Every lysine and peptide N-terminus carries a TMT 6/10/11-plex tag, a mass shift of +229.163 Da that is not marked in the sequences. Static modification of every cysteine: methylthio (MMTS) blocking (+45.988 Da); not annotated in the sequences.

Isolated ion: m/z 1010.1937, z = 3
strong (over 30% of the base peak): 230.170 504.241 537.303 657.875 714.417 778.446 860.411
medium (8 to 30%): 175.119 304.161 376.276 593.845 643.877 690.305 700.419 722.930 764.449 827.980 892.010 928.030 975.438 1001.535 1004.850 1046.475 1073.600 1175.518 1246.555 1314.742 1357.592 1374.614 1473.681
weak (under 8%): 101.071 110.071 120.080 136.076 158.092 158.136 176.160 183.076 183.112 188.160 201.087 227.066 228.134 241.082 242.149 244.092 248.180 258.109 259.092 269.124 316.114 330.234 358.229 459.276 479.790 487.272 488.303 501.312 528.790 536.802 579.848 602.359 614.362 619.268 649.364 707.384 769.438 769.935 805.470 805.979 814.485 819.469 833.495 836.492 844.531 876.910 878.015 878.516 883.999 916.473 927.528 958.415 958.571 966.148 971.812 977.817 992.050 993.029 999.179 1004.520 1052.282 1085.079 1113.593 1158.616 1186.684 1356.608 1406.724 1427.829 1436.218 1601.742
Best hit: QEKNDLQLQVQAEADGLADAEER 0.99
PTMs: only the fixed ones; Formula: C121[13C]8H212N34[15N]2O47; Calculated monoisotopic mass: 3027.5515 Da; Error: +2.6 ppm; Intensity explained: 79%; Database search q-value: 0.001; Measured neutral mass: 3027.559 Da; Cleavage: one end was not made by the enzyme; Stretches of unproven order: A20-E21
Explained peaks:
ion	m/z
y1 +R	175.12
y2 +E	304.16
y4 +AE	504.24
y5 +D	619.27
y6 +A	690.31
y8 +GL	860.41
y9 +D	975.44
y10 +A	1046.48
y11 +E	1175.52
y12 +A	1246.56
y13 +Q	1374.61
y14 +V	1473.68
y15 +Q	1601.74
b1 +Q	358.23
b2 +E	487.27
b3 +K	844.53
b4 +N	958.57
b4^2	479.79
b5 +D	1073.60
b5^2	537.30
b6 +L	1186.68
b6^2	593.85
b7 +Q	1314.74
b7^2	657.88
b8 +L	1427.83
b8^2	714.42
b9^2 +Q	778.45
b10^2 +V	827.98
b11^2 +Q	892.01
b12^2 +A	927.53
b13^2 +E	992.05
b15^2 +AD	1085.08
b16^2 +G	1113.59
y1-NH3	158.09
y9-NH3	958.42
y13-H2O	1356.61
y13-NH3	1357.59
b5-NH3^2	528.79
b7-NH3^2	649.36
b9-H2O^2	769.44
b9-NH3^2	769.94
b10-NH3^2	819.47
a1	330.23
a2	459.28
parent-NH3^3	1004.52
internal AE-H2O	183.08
internal AE	201.09
internal QV	228.13
internal EE-H2O	241.08
internal LQ	242.15
internal ADG	244.09
internal ADA	258.11
internal EE	259.09
internal EAD	316.11
internal KNDL	700.42
Imm-Q	101.07
whole tag	230.17
b12^2 isotope	928.03
parent-NH3^3 isotope	1004.85

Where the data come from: Origin (species): Mus musculus. Sample details: strain: C57BL/6J; material: quadriceps muscle; extract: TiO2 phosphopeptide enrichment (acetyl-lysine flow-through); sex: male; mixed groups: young, aged, aged + Corylin, pooled reference. Protease for the digest: trypsin. Data acquired on Orbitrap Fusion Lumos.